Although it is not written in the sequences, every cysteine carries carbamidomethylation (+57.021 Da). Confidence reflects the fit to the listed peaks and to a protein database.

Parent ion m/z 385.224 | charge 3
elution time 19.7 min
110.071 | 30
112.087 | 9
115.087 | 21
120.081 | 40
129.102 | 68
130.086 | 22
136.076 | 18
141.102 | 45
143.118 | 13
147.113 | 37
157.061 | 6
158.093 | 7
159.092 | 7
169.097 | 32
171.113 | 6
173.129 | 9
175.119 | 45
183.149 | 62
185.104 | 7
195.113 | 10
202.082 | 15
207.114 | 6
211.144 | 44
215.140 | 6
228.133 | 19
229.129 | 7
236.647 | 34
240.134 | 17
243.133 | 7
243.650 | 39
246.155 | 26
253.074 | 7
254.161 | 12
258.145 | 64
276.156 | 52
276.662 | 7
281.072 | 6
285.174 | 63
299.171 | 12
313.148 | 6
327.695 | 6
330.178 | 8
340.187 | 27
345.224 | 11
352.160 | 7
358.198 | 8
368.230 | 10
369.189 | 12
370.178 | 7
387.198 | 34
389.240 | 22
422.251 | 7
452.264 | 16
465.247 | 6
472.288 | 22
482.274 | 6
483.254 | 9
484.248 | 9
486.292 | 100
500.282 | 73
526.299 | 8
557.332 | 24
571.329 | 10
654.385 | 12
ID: SNKGLPAPIEK, 99%
Modifications: none; Share of listed intensity explained: 63%; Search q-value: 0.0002; Source protein: Immunoglobulin heavy constant gamma 2 (IGHG2, P01859); Protein positions: 203-213; Organism: Homo sapiens; Neutral mass: 1152.650 Da; Peptide ends: one end was not made by the enzyme; Order not fixed by the main ion series: S1-N2
Annotated peaks:
129.102 → y1-H2O
130.086 → y1-NH3
141.102 → int PA-CO
143.118 → int GL-CO
147.113 → y1
169.097 → int PA
171.113 → int GL
183.149 → int LP-CO
202.082 → b2
211.144 → int LP
215.140 → int IE-CO
243.133 → int IE
243.650 → y4^2+
258.145 → y2-H2O
276.156 → y2
299.171 → b6^2+
313.148 → b3-NH3
327.695 → y6^2+
330.178 → b3
340.187 → int PIE
369.189 → b4-H2O
387.198 → b4
389.240 → y3
472.288 → a5
482.274 → b5-H2O
483.254 → b5-NH3
486.292 → y4
500.282 → b5
557.332 → y5
654.385 → y6

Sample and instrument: Species: Homo sapiens. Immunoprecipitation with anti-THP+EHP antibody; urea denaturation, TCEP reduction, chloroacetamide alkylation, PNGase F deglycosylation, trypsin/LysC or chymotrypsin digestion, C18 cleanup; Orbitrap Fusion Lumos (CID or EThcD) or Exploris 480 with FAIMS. Sample conditions: material: urine; method: Orbitrap Exploris 480, FAIMS 3 compensation voltages, 180 min gradient. The digestion used trypsin. The method of fragmentation was HCD.